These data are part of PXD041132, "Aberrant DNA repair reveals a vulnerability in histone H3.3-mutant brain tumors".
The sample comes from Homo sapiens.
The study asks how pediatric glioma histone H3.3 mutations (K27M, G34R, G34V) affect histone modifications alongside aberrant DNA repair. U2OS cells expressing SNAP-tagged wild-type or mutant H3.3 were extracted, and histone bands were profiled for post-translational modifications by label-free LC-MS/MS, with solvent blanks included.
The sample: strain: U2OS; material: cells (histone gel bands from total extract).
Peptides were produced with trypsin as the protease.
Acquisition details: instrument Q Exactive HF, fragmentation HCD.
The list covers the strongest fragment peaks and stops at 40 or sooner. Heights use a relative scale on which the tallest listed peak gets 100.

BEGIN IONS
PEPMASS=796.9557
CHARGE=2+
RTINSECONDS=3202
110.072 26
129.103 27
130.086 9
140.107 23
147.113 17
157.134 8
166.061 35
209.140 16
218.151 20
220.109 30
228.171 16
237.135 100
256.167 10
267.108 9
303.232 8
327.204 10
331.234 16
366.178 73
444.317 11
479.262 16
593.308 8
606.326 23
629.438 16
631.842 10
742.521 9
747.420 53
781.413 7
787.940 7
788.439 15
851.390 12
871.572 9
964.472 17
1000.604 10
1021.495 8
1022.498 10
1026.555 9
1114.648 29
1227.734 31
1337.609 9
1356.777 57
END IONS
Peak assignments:
147.113,y(1)
218.151,y(2)
331.234,y(3)
444.317,y(4)
629.438,y(6)
742.521,y(7)
1000.604,y(9)
1114.648,y(10)
1227.734,y(11)
1356.777,y(12)
747.420,y(13)²⁺
237.135,b(2)
366.178,b(3)
479.262,b(4)
593.308,b(5)
851.390,b(7)
964.472,b(8)
1021.495,b(9)
631.842,b(11)²⁺
129.103,y(1)-H2O
130.086,y(1)-NH3
209.140,a(2)
788.439,parent-NH3²⁺
267.108,internal HE
110.072,imm(H)
1022.498,b(9) 13C
Candidates: {"VHELNEEIGKLLAK": "99%"}
Chemical formula: C71H121N19O22; Theoretical neutral mass: 1591.8934 Da; Mass error: +2.2 ppm; Cleavages seen: 12 of 13; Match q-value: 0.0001; Order not shown by the fragments: none